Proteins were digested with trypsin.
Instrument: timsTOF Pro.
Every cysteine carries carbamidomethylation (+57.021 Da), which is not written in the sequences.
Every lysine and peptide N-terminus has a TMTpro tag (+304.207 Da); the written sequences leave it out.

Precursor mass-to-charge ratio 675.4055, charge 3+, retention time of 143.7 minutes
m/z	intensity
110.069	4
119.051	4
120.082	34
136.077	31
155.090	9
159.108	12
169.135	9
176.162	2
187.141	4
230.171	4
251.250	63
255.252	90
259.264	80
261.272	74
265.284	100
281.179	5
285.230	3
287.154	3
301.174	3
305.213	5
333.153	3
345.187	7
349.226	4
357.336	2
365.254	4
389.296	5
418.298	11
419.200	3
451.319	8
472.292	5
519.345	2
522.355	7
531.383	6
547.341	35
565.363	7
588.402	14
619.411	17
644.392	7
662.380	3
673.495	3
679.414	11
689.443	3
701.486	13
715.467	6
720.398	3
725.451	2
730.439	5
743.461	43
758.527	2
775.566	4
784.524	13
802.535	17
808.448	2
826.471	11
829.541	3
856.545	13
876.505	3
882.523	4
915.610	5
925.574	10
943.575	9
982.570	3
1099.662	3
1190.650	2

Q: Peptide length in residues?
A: It has 13 residues.

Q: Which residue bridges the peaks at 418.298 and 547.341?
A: Gap of 129.043 observed, consistent with residue mass 129.043 for glutamate (E).

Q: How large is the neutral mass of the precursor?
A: Neutral mass: 2023.195 Da; formula: (m/z − 1.00728) × 3.

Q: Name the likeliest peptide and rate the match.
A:
  LEPVLSVGVFNNK | 99%

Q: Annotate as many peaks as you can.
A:
451.319	y1
565.363	y2
826.471	y4
982.570	y6
418.298	b1
547.341	b2
644.392	b3
743.461	b4
856.545	b5
943.575	b6
1099.662	b8
662.380	y3-NH3
730.439	y11-H2O²⁺
725.451	b4-H2O
925.574	b6-H2O
519.345	a2
715.467	a4
120.082	immonium F
305.213	tag ion

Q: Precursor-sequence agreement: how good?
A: Compared with the calculated m/z (675.4060), the error amounts to -0.8 ppm.

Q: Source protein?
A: Torsin (Tor1b, A0A8C2N1C1), residues 240 to 252; it is shared, with other genes numbering 1.

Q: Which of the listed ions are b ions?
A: b1, b2, b3, b4, b5, b6 and b8.